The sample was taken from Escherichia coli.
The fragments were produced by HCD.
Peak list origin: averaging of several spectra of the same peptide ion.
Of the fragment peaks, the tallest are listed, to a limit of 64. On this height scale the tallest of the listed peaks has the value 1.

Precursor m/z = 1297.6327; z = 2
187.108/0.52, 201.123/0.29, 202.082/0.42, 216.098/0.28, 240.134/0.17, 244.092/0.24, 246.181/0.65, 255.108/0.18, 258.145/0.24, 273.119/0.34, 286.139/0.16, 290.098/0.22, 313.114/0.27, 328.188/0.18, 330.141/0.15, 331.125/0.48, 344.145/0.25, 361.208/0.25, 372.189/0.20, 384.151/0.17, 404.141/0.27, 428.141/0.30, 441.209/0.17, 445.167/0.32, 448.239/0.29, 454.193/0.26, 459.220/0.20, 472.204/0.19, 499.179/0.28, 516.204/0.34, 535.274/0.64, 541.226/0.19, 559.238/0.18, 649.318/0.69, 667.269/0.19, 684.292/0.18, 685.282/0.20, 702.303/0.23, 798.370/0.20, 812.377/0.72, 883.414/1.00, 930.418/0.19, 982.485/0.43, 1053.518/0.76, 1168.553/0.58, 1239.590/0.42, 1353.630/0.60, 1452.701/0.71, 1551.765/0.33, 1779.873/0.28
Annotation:
ion	m/z
y2	246.181
y3	361.208
y4	448.239
y5	535.274
y6	649.318
y7	812.377
y8	883.414
y9	982.485
y10	1053.518
y11	1168.553
y12	1239.590
y13	1353.630
y14	1452.701
y15	1551.765
y17	1779.873
b2	187.108
b3	258.145
b4	372.189
b5	459.220
b7	702.303
b9	930.418
b3-H2O	240.134
b5-H2O	441.209
b7-H2O	684.292
b7-NH3	685.282
b8-NH3	798.370
int(NS)	202.082
int(SQ)	216.098
int(QD)	244.092
int(ANS-H2O)	255.108
int(ANS)	273.119
int(N[Deamidated]AV)	286.139
int(SSD)	290.098
int(SQD-H2O)	313.114
int(DLV)	328.188
int(NSQ)	330.141
int(SQD)	331.125
int(DID)	344.145
int(NSSD)	404.141
int(NSQD)	445.167
int(QDID)	472.204
Candidate sequences:
1) SVANSQDIDLVVNAN[Deamidated]AVAYNSSDVK	probable
Mods: deamidation on N15; Molecular formula: C109H176N30O43